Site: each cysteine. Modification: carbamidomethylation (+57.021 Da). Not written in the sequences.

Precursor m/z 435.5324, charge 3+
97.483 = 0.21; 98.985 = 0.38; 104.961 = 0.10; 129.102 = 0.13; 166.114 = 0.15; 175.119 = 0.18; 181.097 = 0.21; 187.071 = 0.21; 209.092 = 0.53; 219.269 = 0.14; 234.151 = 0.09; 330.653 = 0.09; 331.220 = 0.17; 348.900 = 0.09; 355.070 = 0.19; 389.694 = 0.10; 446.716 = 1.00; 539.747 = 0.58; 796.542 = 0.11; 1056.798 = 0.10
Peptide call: EPGEGGGTSSDRR (0.90)
Modifications: none | Monoisotopic mass: 1303.5753 Da | Precursor mass error: +0.1 ppm | Explained intensity: 61% | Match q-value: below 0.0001 | From protein: Rab11 family-interacting protein 1 (Rab11fip1, Q9D620) | Protein positions: 369-381 | Measured neutral mass: 1303.575 Da
Interpreted peaks:
- y9++, 446.716
- y11++, 539.747
- b2-H2O, 209.092
- internal-GE, 187.071
- y1, 175.119
- y2, 331.220
- y2++, 166.114
- y7++, 389.694

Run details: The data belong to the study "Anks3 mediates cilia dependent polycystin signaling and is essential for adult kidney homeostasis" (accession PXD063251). Sampled organism(s): Mus musculus. Experimental condition: strain: Pkd1 flox/flox; Pax8rtTA; TetOCre; material: primary kidney cell culture; extract: anti-Anks3 immunoprecipitate, 75 kDa gel band. The proteins underwent trypsin digestion. Instrument: Q Exactive Plus.